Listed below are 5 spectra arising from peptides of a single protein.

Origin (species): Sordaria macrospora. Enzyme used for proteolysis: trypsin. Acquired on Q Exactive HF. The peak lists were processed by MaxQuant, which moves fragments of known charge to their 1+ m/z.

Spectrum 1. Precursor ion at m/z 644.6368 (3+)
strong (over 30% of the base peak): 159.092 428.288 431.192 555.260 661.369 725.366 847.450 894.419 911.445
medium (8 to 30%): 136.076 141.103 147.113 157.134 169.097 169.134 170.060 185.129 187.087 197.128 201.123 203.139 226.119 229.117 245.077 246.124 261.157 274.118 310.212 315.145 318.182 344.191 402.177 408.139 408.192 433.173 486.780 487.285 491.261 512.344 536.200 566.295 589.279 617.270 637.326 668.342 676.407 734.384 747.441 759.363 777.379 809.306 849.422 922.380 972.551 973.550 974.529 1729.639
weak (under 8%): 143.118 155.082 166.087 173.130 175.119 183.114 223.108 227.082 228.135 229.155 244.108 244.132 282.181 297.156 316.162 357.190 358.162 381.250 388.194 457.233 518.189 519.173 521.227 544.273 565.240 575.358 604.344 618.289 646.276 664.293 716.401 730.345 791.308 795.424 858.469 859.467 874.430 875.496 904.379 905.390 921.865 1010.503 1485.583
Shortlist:
1. SWQYEDLVWGLFM[Oxidation]NK | secure
Fragment matches: 147.113 [y_1+], 261.157 [y_2+], 408.192 [y_3+], 555.260 [y_4+], 668.342 [y_5+], 725.366 [y_6+], 911.445 [y_7+], 1010.503 [y_8+], 274.118 [b_2+], 402.177 [b_3+], 565.240 [b_4+], 809.306 [b_6+], 244.132 [y_2-NH3+], 344.191 [y_3-CH4SO+], 491.261 [y_4-CH4SO+], 604.344 [y_5-CH4SO+], 661.369 [y_6-CH4SO+], 847.450 [y_7-CH4SO+], 894.419 [y_7-NH3+], 904.379 [b_7-H2O+], 246.124 [a_2+], 318.182 [int(GLF)], 357.190 [int(WGL)], 358.162 [int(EDL)], 408.139 [int(YED)], 521.227 [int(YEDL)], 536.200 [int(QYED)], 136.076 [imm Y], 159.092 [imm W], 905.390 [b_7-H2O+ isotope]

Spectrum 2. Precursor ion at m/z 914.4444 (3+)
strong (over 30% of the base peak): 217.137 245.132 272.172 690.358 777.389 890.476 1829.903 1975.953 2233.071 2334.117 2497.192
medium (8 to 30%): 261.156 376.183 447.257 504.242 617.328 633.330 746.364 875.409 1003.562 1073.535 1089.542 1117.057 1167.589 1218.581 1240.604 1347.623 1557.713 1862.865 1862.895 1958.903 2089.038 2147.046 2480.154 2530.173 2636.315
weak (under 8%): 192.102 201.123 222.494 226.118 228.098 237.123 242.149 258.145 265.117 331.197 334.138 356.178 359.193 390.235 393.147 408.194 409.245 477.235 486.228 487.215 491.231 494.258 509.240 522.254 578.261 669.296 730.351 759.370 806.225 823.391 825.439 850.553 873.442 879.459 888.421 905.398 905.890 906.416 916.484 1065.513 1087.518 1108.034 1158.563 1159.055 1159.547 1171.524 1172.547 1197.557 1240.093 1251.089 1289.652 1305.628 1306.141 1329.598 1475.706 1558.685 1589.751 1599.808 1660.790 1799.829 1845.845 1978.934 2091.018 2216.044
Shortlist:
1. MIYTSGIISDANKEETLEELQDNK | secure
Fragment matches: 261.156 [y_2+], 376.183 [y_3+], 504.242 [y_4+], 617.328 [y_5+], 746.364 [y_6+], 875.409 [y_7+], 1089.542 [y_9+], 1218.581 [y_10+], 1347.623 [y_11+], 1475.706 [y_12+], 1589.751 [y_13+], 1660.790 [y_14+], 888.421 [y_15++], 1862.865 [y_16+], 1975.953 [y_17+], 2089.038 [y_18+], 1073.535 [y_19++], 2233.071 [y_20+], 1117.057 [y_20++], 2334.117 [y_21+], 1167.589 [y_21++], 2497.192 [y_22+], 1305.628 [y_23++], 245.132 [b_2+], 408.194 [b_3+], 509.240 [b_4+], 879.459 [b_8+], 486.228 [y_4-H2O+], 487.215 [y_4-NH3+], 1329.598 [y_11-H2O+], 1845.845 [y_16-NH3+], 1958.903 [y_17-NH3+], 2216.044 [y_20-NH3+], 1108.034 [y_20-H2O++], 1158.563 [y_21-H2O++], 1159.055 [y_21-NH3++], 2480.154 [y_22-NH3+], 1240.093 [y_22-H2O++], 1240.604 [y_22-NH3++], 491.231 [b_4-H2O+], 578.261 [b_5-H2O+], 1978.934 [b_18-NH3+], 217.137 [a_2+], 201.123 [int(IS)], 237.123 [int(YT-CO)], 242.149 [int(LQ)], 258.145 [int(KE)], 265.117 [int(YT)], 359.193 [int(TSGI)], 1306.141 [y_23++ isotope]

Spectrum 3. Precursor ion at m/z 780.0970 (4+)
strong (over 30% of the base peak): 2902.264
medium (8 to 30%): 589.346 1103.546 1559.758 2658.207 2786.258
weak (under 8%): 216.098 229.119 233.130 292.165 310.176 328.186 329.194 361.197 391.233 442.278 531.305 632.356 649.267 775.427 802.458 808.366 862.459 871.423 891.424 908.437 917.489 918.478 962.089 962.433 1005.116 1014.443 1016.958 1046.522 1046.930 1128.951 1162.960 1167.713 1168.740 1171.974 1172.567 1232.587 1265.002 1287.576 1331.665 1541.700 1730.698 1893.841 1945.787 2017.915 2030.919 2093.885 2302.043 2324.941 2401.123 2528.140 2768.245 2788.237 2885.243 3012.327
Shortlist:
1. SQDEEQVRDHYDRGDDFYSWFLGPR | secure
Fragment matches: 329.194 [y_3+], 442.278 [y_4+], 589.346 [y_5+], 775.427 [y_6+], 862.459 [y_7+], 1172.567 [y_9+], 1893.841 [y_15+], 2030.919 [y_16+], 2302.043 [y_18+], 2401.123 [y_19+], 2658.207 [y_21+], 2902.264 [y_23+], 216.098 [b_2+], 1945.787 [b_16+], 649.267 [b_16+++], 1046.930 [b_17++], 1171.974 [b_19++], 1265.002 [b_20++], 2885.243 [y_23-NH3+], 3012.327 [y_24-H2O+], 2324.941 [b_19-H2O+], 1162.960 [b_19-H2O++]

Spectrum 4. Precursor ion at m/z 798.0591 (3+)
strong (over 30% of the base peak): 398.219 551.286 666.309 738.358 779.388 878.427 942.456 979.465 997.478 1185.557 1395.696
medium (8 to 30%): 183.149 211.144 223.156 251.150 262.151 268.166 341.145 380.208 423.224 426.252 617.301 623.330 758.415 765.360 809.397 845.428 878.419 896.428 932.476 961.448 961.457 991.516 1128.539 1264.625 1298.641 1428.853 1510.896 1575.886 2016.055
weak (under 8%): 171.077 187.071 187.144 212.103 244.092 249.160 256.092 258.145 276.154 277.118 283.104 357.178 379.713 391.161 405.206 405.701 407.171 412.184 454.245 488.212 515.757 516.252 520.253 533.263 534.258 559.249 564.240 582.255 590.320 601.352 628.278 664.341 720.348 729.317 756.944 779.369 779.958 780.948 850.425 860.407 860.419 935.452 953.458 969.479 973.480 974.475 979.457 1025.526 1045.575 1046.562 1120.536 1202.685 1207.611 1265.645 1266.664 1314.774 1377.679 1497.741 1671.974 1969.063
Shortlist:
1. HIFPGADASTPLGWYIDQFEK | secure
Fragment matches: 276.154 [y_2+], 423.224 [y_3+], 551.286 [y_4+], 666.309 [y_5+], 779.388 [y_6+], 942.456 [y_7+], 1128.539 [y_8+], 1185.557 [y_9+], 1298.641 [y_10+], 1395.696 [y_11+], 251.150 [b_2+], 398.219 [b_3+], 623.330 [b_6+], 738.358 [b_7+], 809.397 [b_8+], 896.428 [b_9+], 997.478 [b_10+], 1207.611 [b_12+], 1264.625 [b_13+], 258.145 [y_2-H2O+], 534.258 [y_4-NH3+], 1377.679 [y_11-H2O+], 380.208 [b_3-H2O+], 720.348 [b_7-H2O+], 878.419 [b_9-H2O+], 979.465 [b_10-H2O+], 223.156 [a_2+], 969.479 [a_10+], 183.149 [int(PL-CO)], 187.071 [int(AD)], 211.144 [int(PL)], 244.092 [int(DQ)], 268.166 [int(PLG)], 277.118 [int(FE)], 341.145 [int(PGAD)], 357.178 [int(IDQ)], 391.161 [int(DQF)], 407.171 [int(GWY)], 412.184 [int(PGADA)], 454.245 [int(PLGW)], 520.253 [int(LGWY)]

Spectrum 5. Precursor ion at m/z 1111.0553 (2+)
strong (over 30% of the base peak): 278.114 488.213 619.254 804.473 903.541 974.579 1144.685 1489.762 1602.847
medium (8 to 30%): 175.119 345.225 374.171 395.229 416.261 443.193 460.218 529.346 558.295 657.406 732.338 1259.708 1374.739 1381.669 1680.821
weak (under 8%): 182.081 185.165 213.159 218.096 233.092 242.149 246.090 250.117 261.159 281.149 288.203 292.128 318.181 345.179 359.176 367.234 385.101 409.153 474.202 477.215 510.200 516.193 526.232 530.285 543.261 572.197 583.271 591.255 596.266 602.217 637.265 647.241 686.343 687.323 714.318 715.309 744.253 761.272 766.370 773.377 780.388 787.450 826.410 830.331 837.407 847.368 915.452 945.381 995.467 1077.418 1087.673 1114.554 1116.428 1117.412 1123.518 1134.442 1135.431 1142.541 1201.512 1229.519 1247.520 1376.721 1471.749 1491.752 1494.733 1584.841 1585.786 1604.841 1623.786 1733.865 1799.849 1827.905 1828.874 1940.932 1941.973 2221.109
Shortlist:
1. [Gln->pyro-Glu]-QVYNMLDDDGIAVFQLAGLR | secure
Fragment matches: 175.119 [y_1+], 288.203 [y_2+], 345.225 [y_3+], 416.261 [y_4+], 529.346 [y_5+], 657.406 [y_6+], 804.473 [y_7+], 903.541 [y_8+], 974.579 [y_9+], 1144.685 [y_11+], 1259.708 [y_12+], 1374.739 [y_13+], 1489.762 [y_14+], 1602.847 [y_15+], 374.171 [b_3+], 488.213 [b_4+], 619.254 [b_5+], 732.338 [b_6+], 847.368 [b_7+], 1077.418 [b_9+], 1134.442 [b_10+], 1247.520 [b_11+], 787.450 [y_7-NH3+], 1471.749 [y_14-H2O+], 1584.841 [y_15-H2O+], 715.309 [b_6-NH3+], 1116.428 [b_10-H2O+], 1117.412 [b_10-NH3+], 1229.519 [b_11-H2O+], 460.218 [a_4+], 591.255 [a_5+], 2221.109 [p+], 218.096 [int(NM-CO)], 242.149 [int(QL)], 246.090 [int(NM)], 250.117 [int(YN-CO)], 278.114 [int(YN)], 318.181 [int(AVF)], 359.176 [int(NML)], 409.153 [int(YNM)], 474.202 [int(NMLD)]

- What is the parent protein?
  sphingolipid C(9)-methyltransferase (SMACR_02133, A0A8S8ZW78).

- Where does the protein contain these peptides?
  SQDEEQVRDHYDRGDDFYSWFLGPR (201-225), MIYTSGIISDANKEETLEELQDNK (226-249), QVYNMLDDDGIAVFQLAGLR (354-373), SWQYEDLVWGLFMNK (375-389), HIFPGADASTPLGWYIDQFEK (390-410).

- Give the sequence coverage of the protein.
  105 of 525 residues (20%).